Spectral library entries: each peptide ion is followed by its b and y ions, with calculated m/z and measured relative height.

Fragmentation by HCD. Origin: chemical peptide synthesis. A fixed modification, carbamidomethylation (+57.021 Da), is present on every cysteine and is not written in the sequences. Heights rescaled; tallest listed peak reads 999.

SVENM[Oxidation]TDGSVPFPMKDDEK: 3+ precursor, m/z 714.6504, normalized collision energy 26
(147.1128 27) y1
(187.1077 437) b2
(276.1554 204) y2
(316.1503 124) b3
(391.1823 26) y3
(430.1932 33) b4
(431.7024 156) y7(2+)
(506.2093 19) y4
(553.7630 476) y9(2+)
(577.2286 70) b5
(675.3239 255) y12(2+)
(732.8374 306) y13(2+)
(783.3613 513) y14(2+)
(856.8790 216) y15(2+)
(862.3975 282) y7
(913.9004 545) y16(2+)
(933.8979 54) b17(2+)
(978.4217 999) y17(2+)
(1009.4659 24) y8
(1036.4252 51) b10
(1106.5187 407) y9

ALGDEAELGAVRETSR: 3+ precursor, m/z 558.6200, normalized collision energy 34
(175.1190 26) y1
(185.1284 81) b2
(242.1499 17) b3
(262.1510 2) y2
(357.1768 6) b4
(363.1987 15) y3
(374.2090 3) y6(2+)
(409.7276 5) y7(2+)
(438.2383 33) y8(2+)
(486.2195 3) b5
(492.2412 9) y4
(494.7803 77) y9(2+)
(559.3016 71) y10(2+)
(594.8202 166) y11(2+)
(648.3423 2) y5
(659.3415 220) y12(2+)
(716.8550 105) y13(2+)
(745.3657 999) y14(2+)
(750.3704 8) b15(2+)
(801.9077 29) y15(2+)
(875.4694 6) y8
(988.5534 3) y9

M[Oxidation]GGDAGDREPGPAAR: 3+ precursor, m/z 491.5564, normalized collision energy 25
(175.1190 14) y1
(205.0641 208) b2
(207.6266 85) y4(2+)
(246.1561 4) y2
(262.0856 52) b3
(284.6637 210) y6(2+)
(317.1932 12) y3
(377.1125 144) b4
(388.6532 8) b8(2+)
(414.2459 112) y4
(427.2356 129) y8(2+)
(448.1497 48) b5
(453.1745 121) b9(2+)
(471.2674 82) y5
(484.7491 139) y9(2+)
(501.7009 18) b10(2+)
(513.2598 999) y10(2+)
(530.2116 30) b11(2+)
(548.7783 696) y11(2+)
(568.3202 207) y6
(578.7380 5) b12(2+)
(606.2918 374) y12(2+)
(614.2566 8) b13(2+)
(620.1981 9) b7
(634.8026 637) y13(2+)
(649.7751 5) b14(2+)
(663.3133 921) y14(2+)
(697.3628 13) y7
(905.3418 27) b9
(1059.4160 5) b11

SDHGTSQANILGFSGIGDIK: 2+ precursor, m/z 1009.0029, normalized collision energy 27
(147.1128 186) y1
(260.1969 973) y2
(340.1252 478) b3
(375.2238 108) y3
(397.1466 267) b4
(432.2453 466) y4
(498.1943 347) b5
(545.3293 95) y5
(585.2263 153) b6
(591.2809 41) b12(2+)
(602.3508 259) y6
(689.3828 466) y7
(713.2849 365) b7
(736.8419 74) b15(2+)
(784.3220 318) b8
(836.4512 189) y8
(879.4081 140) b18(2+)
(893.4727 884) y9
(898.3649 359) b9
(907.9734 999) y18(2+)
(935.9501 50) b19(2+)
(1006.5568 733) y10
(1011.4490 678) b10
(1119.6409 184) y11
(1124.5331 700) b11
(1181.5546 166) b12
(1233.6837 335) y12
(1304.7208 366) y13
(1328.6229 280) b13
(1415.6550 134) b14
(1432.7794 158) y14
(1472.6764 46) b15
(1519.8115 294) y15
(1585.7605 158) b16
(1620.8591 140) y16
(1642.7820 45) b17
(1677.8806 348) y17
(1757.8090 319) b18

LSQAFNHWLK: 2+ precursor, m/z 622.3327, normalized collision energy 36
(147.1128 860) y1
(201.1234 348) b2
(260.1969 393) y2
(329.1819 102) b3
(400.2191 102) b4
(422.7269 64) y6(2+)
(446.2762 589) y3
(458.2454 109) y7(2+)
(565.7907 164) y9(2+)
(583.3351 407) y4
(697.3780 395) y5
(798.3893 135) b7
(844.4464 638) y6
(915.4835 999) y7
(984.4686 178) b8
(1043.5421 115) y8
(1130.5741 289) y9

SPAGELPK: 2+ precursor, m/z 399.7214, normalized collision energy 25
(147.1128 39) y1
(185.0921 209) b2
(244.1656 153) y2
(256.1292 70) b3
(307.6790 16) y6(2+)
(313.1506 7) b4
(356.2054 999) y7(2+)
(357.2496 36) y3
(442.1932 21) b5
(486.2922 16) y4
(543.3137 205) y5
(555.2773 33) b6
(614.3508 492) y6
(652.3301 10) b7
(711.4036 51) y7

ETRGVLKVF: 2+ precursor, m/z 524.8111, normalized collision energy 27
(166.0863 67) y1
(265.1547 228) y2
(328.6899 7) b6(2+)
(387.1987 10) b3
(392.7374 147) b7(2+)
(393.2496 72) y3
(442.2716 999) b8(2+)
(460.2898 115) y8(2+)
(506.3337 13) y4
(543.2885 46) b5
(656.3726 299) b6
(784.4676 519) b7
(883.5359 26) b8

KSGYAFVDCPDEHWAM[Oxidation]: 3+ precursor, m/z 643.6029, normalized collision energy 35
(137.0815 14) b3(2+)
(166.0532 999) y1
(216.1343 29) b2
(237.0903 114) y2
(273.1557 21) b3
(327.6659 14) b6(2+)
(423.1697 85) y3
(434.7136 13) b8(2+)
(436.2191 57) b4
(451.1791 273) y7(2+)
(507.2562 237) b5
(531.1944 36) y8(2+)
(560.2286 85) y4
(654.3246 459) b6
(689.2712 59) y5
(753.3930 159) b7
(804.2981 54) y6
(868.4199 236) b8
(882.3777 10) b15(2+)
(1028.4506 19) b9
(1061.3815 19) y8
(1176.4084 17) y9

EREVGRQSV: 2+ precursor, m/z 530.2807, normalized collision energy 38
(118.0863 205) y1
(205.1183 299) y2
(286.1454 223) b5(2+)
(286.1510 223) b2
(333.1768 54) y3
(364.1959 518) b6(2+)
(415.1936 178) b3
(428.2252 201) b7(2+)
(465.7594 999) y8(2+)
(471.7412 747) b8(2+)
(489.2780 52) y4
(514.2620 220) b4
(546.2994 758) y5
(571.2834 204) b5
(645.3679 510) y6
(727.3846 128) b6
(774.4105 617) y7

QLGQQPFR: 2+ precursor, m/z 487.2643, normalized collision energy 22
(175.1190 116) y1
(242.1499 360) b2
(299.1714 143) b3
(322.1874 46) y2
(366.6930 93) y6(2+)
(419.2401 999) y3
(423.2350 31) y7(2+)
(427.2299 131) b4
(547.2987 404) y4
(555.2885 17) b5
(675.3573 66) y5
(732.3787 798) y6
(845.4628 78) y7